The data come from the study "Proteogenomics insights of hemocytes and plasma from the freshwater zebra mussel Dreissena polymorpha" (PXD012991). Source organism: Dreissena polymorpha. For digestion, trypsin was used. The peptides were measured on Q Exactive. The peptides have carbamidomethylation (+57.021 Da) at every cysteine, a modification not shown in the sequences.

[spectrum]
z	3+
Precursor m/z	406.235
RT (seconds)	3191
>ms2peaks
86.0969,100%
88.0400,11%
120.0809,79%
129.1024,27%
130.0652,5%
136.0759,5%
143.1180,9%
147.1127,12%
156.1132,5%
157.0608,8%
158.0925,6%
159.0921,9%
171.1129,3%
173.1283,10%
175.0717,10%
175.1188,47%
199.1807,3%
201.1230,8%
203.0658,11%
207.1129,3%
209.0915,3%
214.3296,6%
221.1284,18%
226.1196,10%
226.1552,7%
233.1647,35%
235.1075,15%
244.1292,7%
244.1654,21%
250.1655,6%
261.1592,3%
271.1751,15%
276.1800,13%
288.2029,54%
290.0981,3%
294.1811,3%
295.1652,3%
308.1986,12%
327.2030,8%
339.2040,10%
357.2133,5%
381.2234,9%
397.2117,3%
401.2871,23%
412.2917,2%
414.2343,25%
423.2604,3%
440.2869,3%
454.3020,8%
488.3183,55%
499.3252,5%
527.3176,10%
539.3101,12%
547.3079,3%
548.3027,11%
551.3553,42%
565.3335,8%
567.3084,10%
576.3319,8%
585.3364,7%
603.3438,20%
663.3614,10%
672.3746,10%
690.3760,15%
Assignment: DKLGISDSLIR [high]
PTMs: none; Chemical formula: C52H93N15O18; Calculated monoisotopic mass: 1215.6823 Da; Matched intensity: 52%; Backbone bonds with an ion: 9 of 10; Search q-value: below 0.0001; Protein match: cystathionine gamma-lyase (DPMN_174791, A0A9D4E7T7); Protein positions: 359-369; Precursor neutral mass: 1215.683 Da
Peaks accounted for: imm. L/I at 86.10 | a(1) at 88.04 | int. LG-CO at 143.12 | y(1)-NH3 at 158.09 | int. LG at 171.11 | int. IS-CO at 173.13 | int. SD-CO at 175.07 | y(1) at 175.12 | int. IS at 201.12 | int. SD at 203.07 | b(2)-H2O at 226.12 | b(2) at 244.13 | y(2)-NH3 at 271.18 | y(2) at 288.20 | int. SDS at 290.10 | b(3)-H2O at 339.20 | b(3) at 357.21 | b(4)-NH3 at 397.21 | y(3) at 401.29 | int. KLGI at 412.29 | b(4) at 414.23 | y(4) at 488.32 | a(5) at 499.33 | b(5) at 527.32 | y(5)-H2O at 585.34 | y(5) at 603.34 | y(6) at 690.38